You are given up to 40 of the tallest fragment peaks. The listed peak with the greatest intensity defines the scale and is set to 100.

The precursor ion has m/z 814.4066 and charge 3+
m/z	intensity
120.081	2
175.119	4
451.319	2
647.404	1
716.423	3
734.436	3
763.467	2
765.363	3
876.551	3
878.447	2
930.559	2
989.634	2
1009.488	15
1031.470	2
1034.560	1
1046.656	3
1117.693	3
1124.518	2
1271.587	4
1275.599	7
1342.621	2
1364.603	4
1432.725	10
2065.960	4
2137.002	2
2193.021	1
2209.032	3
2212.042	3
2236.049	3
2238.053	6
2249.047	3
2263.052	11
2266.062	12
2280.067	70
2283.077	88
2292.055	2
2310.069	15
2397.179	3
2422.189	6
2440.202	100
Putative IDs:
- (+304.21)-AGTLSITEFADMLSGNAGGFR with a sodium ion in place of a proton (+21.982 Da); the site is not settled [40%]
Precursor neutral mass: 2440.198 Da
Ion assignments:
m/z 175.119: y1
m/z 765.363: y8
m/z 878.447: y9
m/z 1009.488: y10
m/z 1124.518: y11
m/z 1342.621: y13
m/z 2065.960: y20
m/z 647.404: b4
m/z 734.436: b5
m/z 1432.725: b11
m/z 716.423: b5-H2O
m/z 930.559: b7-H2O
m/z 120.081: Imm-F

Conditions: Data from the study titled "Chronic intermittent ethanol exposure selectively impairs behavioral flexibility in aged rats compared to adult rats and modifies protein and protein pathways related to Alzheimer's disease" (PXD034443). Source species: Rattus norvegicus. Sample details: material: hippocampus; time: aged (70 weeks old at start); tmt mix: ethanol gavage and water gavage rats; fraction: 14. The sample was digested using trypsin. MS/MS acquired on Q Exactive HF.